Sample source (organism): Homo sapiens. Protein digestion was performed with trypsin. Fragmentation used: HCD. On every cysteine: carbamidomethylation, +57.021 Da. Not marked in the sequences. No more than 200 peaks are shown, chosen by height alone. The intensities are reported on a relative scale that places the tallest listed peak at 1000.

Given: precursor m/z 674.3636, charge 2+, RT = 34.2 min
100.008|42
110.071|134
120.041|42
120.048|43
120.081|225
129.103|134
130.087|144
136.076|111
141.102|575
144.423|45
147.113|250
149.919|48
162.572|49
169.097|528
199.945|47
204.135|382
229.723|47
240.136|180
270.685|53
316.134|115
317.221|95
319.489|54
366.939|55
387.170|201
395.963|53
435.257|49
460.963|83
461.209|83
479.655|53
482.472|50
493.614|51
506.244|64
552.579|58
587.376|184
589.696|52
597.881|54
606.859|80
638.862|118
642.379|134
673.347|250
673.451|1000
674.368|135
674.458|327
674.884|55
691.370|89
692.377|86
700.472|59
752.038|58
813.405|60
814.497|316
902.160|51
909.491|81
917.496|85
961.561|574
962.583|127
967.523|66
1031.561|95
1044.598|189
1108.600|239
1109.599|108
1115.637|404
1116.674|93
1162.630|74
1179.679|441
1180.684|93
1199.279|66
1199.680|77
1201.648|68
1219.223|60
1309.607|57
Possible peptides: {"APAM[+15.9949]FNIRNIGK": 0.99}
Monoisotopic mass: 1346.7129 Da; Share of listed intensity explained: 49%; From protein: Small ribosomal subunit protein eS1 (RPS3A, P61247); Order not shown by the fragments: A1-P2, N6-I7, R8-N9
Matched peaks:
mz,ion
120.081,immonium F
129.103,y1-H2O
130.087,y1-NH3
141.102,a2
147.113,y1
169.097,b2
204.135,y2
240.136,b3
316.134,internal PAM[+15.9949]
317.221,y3
387.170,b4
587.376,y5
674.368,p++
814.497,y7
961.561,y8
1044.598,y9-CH4SO
1108.600,y9
1109.599,y9 13C
1115.637,y10-CH4SO